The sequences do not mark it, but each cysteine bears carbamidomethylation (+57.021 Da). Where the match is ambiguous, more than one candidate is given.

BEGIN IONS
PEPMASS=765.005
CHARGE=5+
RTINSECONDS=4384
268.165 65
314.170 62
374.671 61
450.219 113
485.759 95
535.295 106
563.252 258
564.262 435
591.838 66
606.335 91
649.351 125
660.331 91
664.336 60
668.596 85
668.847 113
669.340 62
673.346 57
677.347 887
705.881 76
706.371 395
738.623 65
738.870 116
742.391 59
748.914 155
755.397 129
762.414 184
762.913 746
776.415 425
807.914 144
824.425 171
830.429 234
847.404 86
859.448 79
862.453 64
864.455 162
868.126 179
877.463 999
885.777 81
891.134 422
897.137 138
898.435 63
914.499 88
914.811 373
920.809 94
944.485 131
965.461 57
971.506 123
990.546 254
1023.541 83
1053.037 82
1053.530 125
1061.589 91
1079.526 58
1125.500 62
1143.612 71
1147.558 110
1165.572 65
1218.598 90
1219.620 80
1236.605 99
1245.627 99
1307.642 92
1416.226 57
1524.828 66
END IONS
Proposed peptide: AELPSHVVHVLN(+0.98)NLPTSVHPMSQLSAAITVLNSESK (0.90); else AELPSHVVHVLNN(+0.98)LPTSVHPMSQLSAAITVLNSESK (0.05)
Molecular formula: C167H274N46O54S
Share of listed intensity explained: 57%
Species: Psylliodes chrysocephalus
Precursor neutral mass: 3819.989 Da
Residues whose order the peaks leave open: A1-L3, P4-H9, P15-H19, P20-Q23, S33-K36
Fragment assignments for the first candidate: b3 314.17 | y4 450.22 | b9²⁺ 485.76 | b10²⁺ 535.30 | y5 564.26 | b11²⁺ 591.84 | b12²⁺ 649.35 | y6 677.35 | b13²⁺ 706.37 | b14²⁺ 762.91 | y7 776.42 | b23³⁺ 830.43 | y8-H2O 859.45 | b24³⁺ 868.13 | y8 877.46 | b25³⁺ 897.14 | b26³⁺ 920.81 | b27³⁺ 944.49 | y9 990.55 | b19²⁺ 1023.54 | y10 1061.59 | b23-NH3²⁺ 1236.61 | b27²⁺ 1416.23 | b14 1524.83

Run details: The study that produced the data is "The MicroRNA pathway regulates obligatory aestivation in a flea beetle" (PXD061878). Source species: Psylliodes chrysocephalus. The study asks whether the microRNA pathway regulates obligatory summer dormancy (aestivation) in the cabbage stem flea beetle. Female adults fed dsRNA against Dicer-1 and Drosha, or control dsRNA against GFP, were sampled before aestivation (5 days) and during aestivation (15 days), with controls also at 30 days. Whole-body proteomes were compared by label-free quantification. The proteins were cleaved with trypsin. The peptide ions were fragmented by HCD; the mass spectrometer was Q Exactive.